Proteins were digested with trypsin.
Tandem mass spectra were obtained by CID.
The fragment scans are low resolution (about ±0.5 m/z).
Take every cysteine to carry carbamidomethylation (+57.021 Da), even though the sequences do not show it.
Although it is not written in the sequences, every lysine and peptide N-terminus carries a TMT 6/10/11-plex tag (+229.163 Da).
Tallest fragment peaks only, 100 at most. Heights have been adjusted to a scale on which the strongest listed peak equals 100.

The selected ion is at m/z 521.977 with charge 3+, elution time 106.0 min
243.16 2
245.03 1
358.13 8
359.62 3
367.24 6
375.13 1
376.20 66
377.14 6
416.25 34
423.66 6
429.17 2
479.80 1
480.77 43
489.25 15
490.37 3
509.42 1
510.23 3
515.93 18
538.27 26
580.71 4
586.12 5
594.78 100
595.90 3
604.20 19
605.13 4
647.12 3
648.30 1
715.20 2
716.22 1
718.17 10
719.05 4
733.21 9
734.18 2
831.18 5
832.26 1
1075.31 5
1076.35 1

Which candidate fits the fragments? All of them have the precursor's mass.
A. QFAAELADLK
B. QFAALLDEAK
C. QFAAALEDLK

C; QFAAALEDLK. Tally of matched b and y ions: 7 for A, 4 for B and 12 for C.

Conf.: high, 99%
Annotation: {"b5^2+": 359.62, "y4^2+": 367.24, "y1": 376.20, "y1 13C": 377.14, "b6^2+": 416.25, "y5^2+": 423.66, "b7^2+": 480.77, "y2": 489.25, "y2 13C": 490.37, "prec-H2O^3+": 515.93, "b8^2+": 538.27, "b9^2+": 594.78, "y3": 604.20, "y3 13C": 605.13, "b4": 647.12, "b4 13C": 648.30, "b5": 718.17, "b5 13C": 719.05, "y4": 733.21, "y4 13C": 734.18, "b6": 831.18, "b6 13C": 832.26, "b8": 1075.31, "b8 13C": 1076.35}